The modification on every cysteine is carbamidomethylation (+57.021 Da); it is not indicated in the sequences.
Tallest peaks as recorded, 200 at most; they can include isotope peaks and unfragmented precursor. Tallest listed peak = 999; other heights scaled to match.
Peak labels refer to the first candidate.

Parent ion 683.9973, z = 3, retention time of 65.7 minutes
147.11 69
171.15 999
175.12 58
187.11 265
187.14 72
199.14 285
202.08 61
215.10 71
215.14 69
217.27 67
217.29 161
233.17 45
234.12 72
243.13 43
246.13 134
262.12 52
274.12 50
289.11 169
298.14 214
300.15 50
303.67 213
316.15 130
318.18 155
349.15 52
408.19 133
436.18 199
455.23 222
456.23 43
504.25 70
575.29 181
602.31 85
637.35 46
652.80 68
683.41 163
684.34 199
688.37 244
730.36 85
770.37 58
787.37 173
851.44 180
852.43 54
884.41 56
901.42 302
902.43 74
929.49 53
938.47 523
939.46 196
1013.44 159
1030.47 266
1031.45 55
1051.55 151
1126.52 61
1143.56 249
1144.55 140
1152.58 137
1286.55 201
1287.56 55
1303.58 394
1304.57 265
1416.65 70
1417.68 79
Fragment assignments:
- 147.11: y1
- 318.18: y3
- 455.23: y4
- 602.31: y5
- 730.36: y7
- 787.37: y8
- 901.42: y9
- 1030.47: y10
- 1143.56: y11
- 1303.58: y12
- 1416.65: y13
- 199.14: b2
- 187.11: y2-NH3
- 770.37: y8-NH3
- 884.41: y9-NH3
- 1013.44: y10-NH3
- 1126.52: y11-NH3
- 1286.55: y12-NH3
- 171.15: a2
- 202.08: int(SN)
- 215.14: int(LE-CO)
- 234.12: int(NF-CO)
- 243.13: int(LE)
- 246.13: int(LC-CO)
- 262.12: int(NF)
- 274.12: int(LC)
- 289.11: int(SSN)
- 349.15: int(SNF)
- 436.18: int(SSNF)
- 902.43: y9+i
Putative peptide: VVSSNFLCLENGGAFHNGK (confident)
PTMs: only the fixed ones | Cleavages seen: 12 of 18 | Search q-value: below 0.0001 | Taxon: Streptococcus mutans | Residues whose order the peaks leave open: S3-F6, G13-A14, N17-G18

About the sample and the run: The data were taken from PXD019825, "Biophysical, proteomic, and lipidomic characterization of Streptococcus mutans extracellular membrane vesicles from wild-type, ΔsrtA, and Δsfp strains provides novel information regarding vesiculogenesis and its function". The sample was sourced from Streptococcus mutans serotype C. Sample conditions: material: cytoplasmic membrane; medium: Terleckyj defined medium; genotype: wild type. Peptides were generated by digestion with trypsin. For these measurements the instrument was Q Exactive HF.